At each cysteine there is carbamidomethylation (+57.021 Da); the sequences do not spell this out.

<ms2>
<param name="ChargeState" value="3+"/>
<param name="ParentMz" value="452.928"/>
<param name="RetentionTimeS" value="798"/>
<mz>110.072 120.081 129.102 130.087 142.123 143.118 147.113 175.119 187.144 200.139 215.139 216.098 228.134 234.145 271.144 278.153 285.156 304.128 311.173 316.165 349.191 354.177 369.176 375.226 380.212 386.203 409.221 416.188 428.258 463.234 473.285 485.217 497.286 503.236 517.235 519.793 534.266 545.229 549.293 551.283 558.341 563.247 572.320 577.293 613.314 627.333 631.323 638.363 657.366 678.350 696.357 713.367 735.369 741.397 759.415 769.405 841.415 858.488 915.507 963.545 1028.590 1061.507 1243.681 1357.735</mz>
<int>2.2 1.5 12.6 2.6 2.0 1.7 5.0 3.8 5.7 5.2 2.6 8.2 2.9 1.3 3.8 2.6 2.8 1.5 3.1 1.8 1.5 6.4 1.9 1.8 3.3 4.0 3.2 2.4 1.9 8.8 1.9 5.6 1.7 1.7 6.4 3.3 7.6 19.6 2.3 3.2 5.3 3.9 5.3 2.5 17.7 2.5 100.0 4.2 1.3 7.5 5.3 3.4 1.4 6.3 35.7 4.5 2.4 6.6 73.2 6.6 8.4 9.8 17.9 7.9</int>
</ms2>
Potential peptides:
1. ITNIGVKPAGGAMK [firm]
Modified residues: none
Molecular formula: C59H105N17O17S
Monoisotopic mass: 1355.7595 Da
Intensity explained: 67%
Bond coverage: 12 of 13
Residues whose order the peaks leave open: none
Fragment matches: 147.113 y1 | 278.153 y2 | 349.191 y3 | 463.234 y5 | 534.266 y6 | 631.323 y7 | 316.165 y7++ | 759.415 y8 | 380.212 y8++ | 858.488 y9 | 915.507 y10 | 1028.590 y11 | 1243.681 y13 | 215.139 b2 | 129.102 y1-H2O | 130.087 y1-NH3 | 311.173 b3-H2O | 187.144 a2 | 200.139 int. NI-CO | 216.098 int. TN | 228.134 int. NI | 285.156 int. NIG | 354.177 int. PAGGA | 386.203 int. TNIG | 485.217 int. PAGGAM

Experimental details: Sample: Chlamydomonas reinhardtii. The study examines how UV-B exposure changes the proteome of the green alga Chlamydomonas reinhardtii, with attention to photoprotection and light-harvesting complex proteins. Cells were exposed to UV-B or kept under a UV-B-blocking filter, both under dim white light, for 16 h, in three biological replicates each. Digestion enzyme: trypsin. These spectra were measured on Q Exactive HF.